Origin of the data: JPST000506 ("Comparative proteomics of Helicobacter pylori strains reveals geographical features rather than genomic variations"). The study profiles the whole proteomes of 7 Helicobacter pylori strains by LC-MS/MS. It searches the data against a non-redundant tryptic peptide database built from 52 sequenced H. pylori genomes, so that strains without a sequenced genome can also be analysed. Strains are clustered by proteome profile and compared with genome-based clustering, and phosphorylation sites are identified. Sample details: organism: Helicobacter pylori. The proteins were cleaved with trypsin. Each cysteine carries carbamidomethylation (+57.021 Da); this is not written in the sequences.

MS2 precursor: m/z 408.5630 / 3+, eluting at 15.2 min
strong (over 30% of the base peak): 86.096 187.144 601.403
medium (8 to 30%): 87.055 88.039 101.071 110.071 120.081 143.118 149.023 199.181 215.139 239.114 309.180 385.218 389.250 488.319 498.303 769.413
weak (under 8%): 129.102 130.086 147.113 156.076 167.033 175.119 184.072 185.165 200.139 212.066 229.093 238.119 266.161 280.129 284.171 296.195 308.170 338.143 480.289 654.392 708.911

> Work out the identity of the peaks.
y1 (147.113), y2 (284.171), y3 (385.218), y4 (498.303), y6 (654.392), y7 (769.413), b2 (229.093), y1-H2O (129.102), y1-NH3 (130.086), y2-H2O (266.161), y4-H2O (480.289), b2-NH3 (212.066), a1 (87.055), immonium L/I (86.096), immonium D (88.039), immonium H (110.071)

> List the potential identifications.
NNLIDGVITHK
Confidence in the match: firm
Alternative assignments: none found

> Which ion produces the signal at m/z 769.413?
Ion: y7. m/z: 769.413. Corresponds to the last 7 residues (DGVITHK), charge 1+.

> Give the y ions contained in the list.
y1, y2, y3, y4, y6 and y7.

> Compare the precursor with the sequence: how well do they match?
The m/z calculates to 408.5629, so the error is +0.2 ppm.